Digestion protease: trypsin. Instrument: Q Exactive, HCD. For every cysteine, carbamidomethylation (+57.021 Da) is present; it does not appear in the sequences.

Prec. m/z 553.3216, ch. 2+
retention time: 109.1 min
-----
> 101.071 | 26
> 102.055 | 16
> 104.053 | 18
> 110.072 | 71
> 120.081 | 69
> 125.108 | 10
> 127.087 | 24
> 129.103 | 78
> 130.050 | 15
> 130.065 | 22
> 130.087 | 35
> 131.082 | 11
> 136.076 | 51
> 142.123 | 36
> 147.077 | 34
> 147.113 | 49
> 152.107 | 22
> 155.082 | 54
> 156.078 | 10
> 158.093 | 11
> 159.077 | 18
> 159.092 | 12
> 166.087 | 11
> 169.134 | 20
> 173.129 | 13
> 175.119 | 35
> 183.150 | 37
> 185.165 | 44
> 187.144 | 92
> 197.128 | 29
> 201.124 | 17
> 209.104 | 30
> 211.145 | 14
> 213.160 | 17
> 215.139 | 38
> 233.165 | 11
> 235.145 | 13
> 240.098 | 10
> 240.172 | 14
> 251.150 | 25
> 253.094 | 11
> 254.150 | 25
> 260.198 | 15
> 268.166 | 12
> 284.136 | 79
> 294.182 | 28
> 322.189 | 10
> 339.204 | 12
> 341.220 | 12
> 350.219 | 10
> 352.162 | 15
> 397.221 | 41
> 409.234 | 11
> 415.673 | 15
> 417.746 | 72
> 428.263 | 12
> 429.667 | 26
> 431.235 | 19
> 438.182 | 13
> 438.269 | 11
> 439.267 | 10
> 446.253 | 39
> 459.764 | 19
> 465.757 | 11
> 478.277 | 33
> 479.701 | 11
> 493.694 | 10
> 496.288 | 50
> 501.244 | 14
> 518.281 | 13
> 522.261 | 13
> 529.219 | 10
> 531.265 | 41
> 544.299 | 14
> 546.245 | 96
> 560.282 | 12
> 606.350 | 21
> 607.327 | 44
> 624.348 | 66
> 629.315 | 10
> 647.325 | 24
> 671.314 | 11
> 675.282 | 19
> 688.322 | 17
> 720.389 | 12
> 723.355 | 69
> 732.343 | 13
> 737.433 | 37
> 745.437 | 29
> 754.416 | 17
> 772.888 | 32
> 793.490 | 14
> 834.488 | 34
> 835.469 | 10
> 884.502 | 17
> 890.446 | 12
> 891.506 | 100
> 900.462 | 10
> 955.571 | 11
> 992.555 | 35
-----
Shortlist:
#1 LTGPIQVLHQ | fairly confident
#2 LTGPIQVIHQ | doubtful
PTMs: none | Theoretical neutral mass: 1104.6291 Da | Precursor error: -0.4 ppm | Intensity explained: 38% | Bonds covered: 9 of 9 | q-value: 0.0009 | Measured neutral mass: 1104.629 Da | Peptide ends: one end was not made by the enzyme | Residues whose order the peaks leave open: none
Assigned peaks under the best match:
| m/z | ion |
|---|---|
| 147.077 | y1 |
| 284.136 | y2 |
| 397.221 | y3 |
| 496.288 | y4 |
| 624.348 | y5 |
| 737.433 | y6 |
| 834.488 | y7 |
| 417.746 | y7++ |
| 891.506 | y8 |
| 446.253 | y8++ |
| 992.555 | y9 |
| 215.139 | b2 |
| 130.050 | y1-NH3 |
| 478.277 | y4-H2O |
| 607.327 | y5-NH3 |
| 409.234 | y7-NH3++ |
| 197.128 | b2-H2O |
| 254.150 | b3-H2O |
| 187.144 | a2 |
| 268.166 | int(GPI) |
| 339.204 | int(PIQ) |
| 341.220 | int(IQV) |
| 350.219 | int(VLH) |
| 438.269 | int(PIQV) |
| 101.071 | imm. Q |
| 110.072 | imm. H |